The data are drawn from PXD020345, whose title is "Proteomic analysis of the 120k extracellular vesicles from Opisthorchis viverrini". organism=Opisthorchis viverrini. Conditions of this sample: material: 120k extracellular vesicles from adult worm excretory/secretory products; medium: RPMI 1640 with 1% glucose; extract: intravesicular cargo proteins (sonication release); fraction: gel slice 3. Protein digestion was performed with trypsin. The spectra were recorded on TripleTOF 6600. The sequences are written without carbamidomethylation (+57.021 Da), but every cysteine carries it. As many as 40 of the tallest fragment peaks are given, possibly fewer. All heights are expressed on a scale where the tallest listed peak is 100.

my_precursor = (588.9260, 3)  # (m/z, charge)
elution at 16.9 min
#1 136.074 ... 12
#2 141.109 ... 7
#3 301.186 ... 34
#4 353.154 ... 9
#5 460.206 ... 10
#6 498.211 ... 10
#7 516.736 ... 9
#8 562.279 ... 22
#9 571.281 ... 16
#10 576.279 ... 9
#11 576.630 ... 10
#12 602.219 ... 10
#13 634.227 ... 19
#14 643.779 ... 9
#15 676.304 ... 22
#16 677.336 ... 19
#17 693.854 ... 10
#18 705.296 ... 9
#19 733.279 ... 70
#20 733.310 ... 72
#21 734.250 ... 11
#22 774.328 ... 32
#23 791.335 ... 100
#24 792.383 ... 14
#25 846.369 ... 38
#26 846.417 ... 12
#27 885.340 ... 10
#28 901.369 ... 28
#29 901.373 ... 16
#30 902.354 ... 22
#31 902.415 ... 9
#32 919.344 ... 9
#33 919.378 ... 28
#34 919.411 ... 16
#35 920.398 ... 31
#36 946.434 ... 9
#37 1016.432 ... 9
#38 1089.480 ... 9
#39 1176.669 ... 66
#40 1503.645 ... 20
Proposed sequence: MDHSYVIQDNTCPGK
Certainty: firm, 99%
Other candidates: none in contention
Modifications: only the fixed ones | Molecular formula: C73H113N21O26S2 | Precursor error: -2.6 ppm | Intensity explained: 53% | Bonds covered: 7 of 14 | Neutral mass: 1763.756 Da
What each peak is: 301.186 = y3+, 562.279 = y5+, 676.304 = y6+, 791.335 = y7+, 919.378 = y8+, 460.206 = y8++, 516.736 = y9++, 634.227 = b5+, 733.310 = b6+, 846.369 = b7+, 1089.480 = b9+, 774.328 = y7-NH3+, 901.373 = y8-H2O+, 902.354 = y8-NH3+, 643.779 = b11-H2O++, 705.296 = a6+, 136.074 = imm(Y)